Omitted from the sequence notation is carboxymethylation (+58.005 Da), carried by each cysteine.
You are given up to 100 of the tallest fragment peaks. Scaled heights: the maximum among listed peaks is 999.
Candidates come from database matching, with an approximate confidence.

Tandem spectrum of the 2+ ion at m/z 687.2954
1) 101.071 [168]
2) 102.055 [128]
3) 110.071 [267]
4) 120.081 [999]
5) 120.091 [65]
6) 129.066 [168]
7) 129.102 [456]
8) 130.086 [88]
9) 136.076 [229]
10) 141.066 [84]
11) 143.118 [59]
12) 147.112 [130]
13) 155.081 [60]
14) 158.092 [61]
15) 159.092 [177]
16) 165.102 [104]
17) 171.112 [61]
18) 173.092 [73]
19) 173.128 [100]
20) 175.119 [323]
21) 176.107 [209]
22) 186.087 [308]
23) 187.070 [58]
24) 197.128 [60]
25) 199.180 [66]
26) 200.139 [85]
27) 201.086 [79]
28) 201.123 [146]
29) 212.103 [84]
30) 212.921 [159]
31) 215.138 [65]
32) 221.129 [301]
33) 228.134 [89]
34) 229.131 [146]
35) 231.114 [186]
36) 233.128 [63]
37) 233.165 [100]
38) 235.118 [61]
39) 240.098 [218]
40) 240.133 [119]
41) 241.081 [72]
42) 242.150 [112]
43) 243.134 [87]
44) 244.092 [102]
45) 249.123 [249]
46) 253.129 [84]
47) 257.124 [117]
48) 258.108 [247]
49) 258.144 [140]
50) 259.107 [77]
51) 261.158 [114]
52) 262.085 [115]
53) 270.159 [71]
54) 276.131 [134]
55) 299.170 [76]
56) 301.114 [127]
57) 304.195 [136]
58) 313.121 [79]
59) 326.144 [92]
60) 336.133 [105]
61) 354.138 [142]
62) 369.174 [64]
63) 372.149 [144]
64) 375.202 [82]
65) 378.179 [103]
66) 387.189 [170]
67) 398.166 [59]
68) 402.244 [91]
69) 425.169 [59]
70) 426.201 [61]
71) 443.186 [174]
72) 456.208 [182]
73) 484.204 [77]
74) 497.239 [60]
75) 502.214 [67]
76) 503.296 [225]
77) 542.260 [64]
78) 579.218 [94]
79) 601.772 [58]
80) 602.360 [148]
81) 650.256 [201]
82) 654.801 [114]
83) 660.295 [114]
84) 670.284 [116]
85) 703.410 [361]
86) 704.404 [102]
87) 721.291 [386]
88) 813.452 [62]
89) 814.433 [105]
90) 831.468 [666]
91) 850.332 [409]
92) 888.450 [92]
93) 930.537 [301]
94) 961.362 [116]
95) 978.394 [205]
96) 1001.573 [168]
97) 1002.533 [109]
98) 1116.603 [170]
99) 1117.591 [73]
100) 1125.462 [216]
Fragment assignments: 175.119 y1, 336.133 y2, 579.218 y4, 650.256 y5, 721.291 y6, 850.332 y7, 978.394 y8, 1125.462 y9, 249.123 b2, 158.092 y1-NH3, 961.362 y8-NH3, 231.114 b2-H2O, 378.179 b3-H2O, 221.129 a2, 257.124 internal-AAN, 101.071 imm(Q), 102.055 imm(E), 120.081 imm(F)
Best hit: FTFQEAANECR (confidence 0.99)
Modified residues: only the fixed ones | Chemical formula: C58H84N16O21S | Mass error: +3.3 ppm | Share of listed intensity explained: 29% | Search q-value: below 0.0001 | Observed mass: 1372.576 Da | Stretches of unproven order: F1-T2, N8-E9

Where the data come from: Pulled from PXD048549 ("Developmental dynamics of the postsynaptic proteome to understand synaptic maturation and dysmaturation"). The study's record names Callithrix jacchus and Mus musculus. Sample details: health: normal; time: adult; extract: postsynaptic density fraction. Proteolysis: trypsin. Spectra from Q Exactive HF-X, fragmentation method HCD.